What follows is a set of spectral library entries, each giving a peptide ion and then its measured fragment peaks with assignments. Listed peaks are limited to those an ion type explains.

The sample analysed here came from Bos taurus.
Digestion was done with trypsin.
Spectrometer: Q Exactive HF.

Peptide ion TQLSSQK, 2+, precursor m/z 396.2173
60.0449 84 imm. S
74.0604 999 a1
84.0446 286 imm. Q-NH3
84.0810 126 imm. K-NH3
86.0968 116 imm. L/I
101.0710 162 imm. Q
129.1020 366 y1-H2O
130.0858 64 y1-NH3
147.1121 169 y1
202.1187 75 a2
212.1021 160 b2-H2O
225.1221 57 y4²⁺
230.1131 878 b2
258.1443 75 y2-NH3
275.1703 83 y2
336.6862 199 y6-H2O²⁺
343.1983 38 b3
362.2018 171 y3
387.2039 49 p-H2O²⁺
387.7016 66 p-NH3²⁺
449.2348 418 y4
544.3019 57 y5-H2O
562.3184 749 y5
673.3416 143 y6-NH3
690.3791 50 y6
Estimated probability: 99%

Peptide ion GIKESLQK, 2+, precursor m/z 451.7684
84.0444 135 imm. E-H2O
84.0811 354 imm. K-NH3
86.0967 437 imm. L/I
101.0710 188 imm. Q
102.0552 128 imm. E
129.1021 999 y1-H2O
130.0864 147 y1-NH3
143.1176 704 a2
147.1124 315 y1
171.1124 145 b2
258.1441 67 b5²⁺
358.2014 160 y6-NH3²⁺
366.7155 299 y6²⁺
428.2478 42 b4
475.2906 107 y4
586.3206 50 y5-H2O
604.3282 193 y5
732.4238 201 y6
Estimated probability: 95%

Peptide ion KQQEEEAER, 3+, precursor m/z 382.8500
84.0448 708 imm. E-H2O
84.0812 953 imm. K-NH3
101.0709 300 imm. Q
102.0552 999 imm. E
158.0927 127 y1-NH3
175.1190 714 y1
240.1340 208 b2-NH3
257.1605 145 b2
304.1604 344 y2
368.1938 99 b3-NH3
375.1989 631 y3
385.2176 147 b3
437.1890 81 y7-NH3²⁺
486.2289 191 y4-H2O
504.2379 460 y4
514.2532 107 b4
615.2641 74 y5-H2O
633.2790 118 y5
Estimated probability: 99%

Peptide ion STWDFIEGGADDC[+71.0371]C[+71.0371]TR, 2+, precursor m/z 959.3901
159.0908 381 imm. W
175.1183 165 y1
261.1580 133 internal FI
276.1674 80 y2
302.1118 226 internal WD
449.1839 90 internal WDF
490.1915 168 b4
619.2507 154 b5-H2O
624.2554 244 y4
637.2590 87 b5
739.2799 134 y5
854.3152 110 y6
925.3573 94 y7
982.3631 351 y8
1039.3943 999 y9
1168.4380 814 y10
1281.5265 484 y11
1428.6024 115 y12
1543.6096 100 y13
Estimated probability: 99%